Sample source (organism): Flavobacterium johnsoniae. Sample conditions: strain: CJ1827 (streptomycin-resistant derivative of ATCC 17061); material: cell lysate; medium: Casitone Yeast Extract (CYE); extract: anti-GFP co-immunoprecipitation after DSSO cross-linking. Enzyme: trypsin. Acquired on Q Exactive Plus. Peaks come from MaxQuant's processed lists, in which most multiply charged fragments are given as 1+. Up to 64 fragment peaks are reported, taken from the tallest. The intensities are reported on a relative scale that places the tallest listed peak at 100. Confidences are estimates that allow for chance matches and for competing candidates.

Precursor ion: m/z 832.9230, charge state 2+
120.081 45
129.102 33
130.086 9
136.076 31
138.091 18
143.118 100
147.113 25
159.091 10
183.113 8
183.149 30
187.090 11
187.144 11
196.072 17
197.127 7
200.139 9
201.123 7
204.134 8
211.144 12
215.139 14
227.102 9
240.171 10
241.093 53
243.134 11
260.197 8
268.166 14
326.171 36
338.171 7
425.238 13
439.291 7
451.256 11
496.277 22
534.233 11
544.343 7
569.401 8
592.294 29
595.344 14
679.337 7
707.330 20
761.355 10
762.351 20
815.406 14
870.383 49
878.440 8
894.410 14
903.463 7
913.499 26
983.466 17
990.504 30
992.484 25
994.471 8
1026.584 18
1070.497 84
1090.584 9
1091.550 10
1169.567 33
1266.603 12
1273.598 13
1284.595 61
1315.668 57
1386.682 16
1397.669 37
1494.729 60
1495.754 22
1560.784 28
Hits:
- [Carbamidomethyl]-LPIDVSIYDSQETK - likely, 75%
- none of these - unlikely, 25%
Neutral mass: 1663.831 Da
Peak annotations:
- y1-H2O, 129.102
- y1-NH3, 130.086
- imm Y, 136.076
- a1, 143.118
- y1, 147.113
- int(SI-H2O), 183.113
- int(PI-CO), 183.149
- int(SI), 201.123
- int(PI), 211.144
- a2, 240.171
- b2, 268.166
- int(PID), 326.171
- int(PIDV), 425.238
- b4, 496.277
- y5, 592.294
- b5, 595.344
- y7, 870.383
- y8, 983.466
- y9, 1070.497
- y10, 1169.567
- y11, 1284.595
- y12, 1397.669
- y13, 1494.729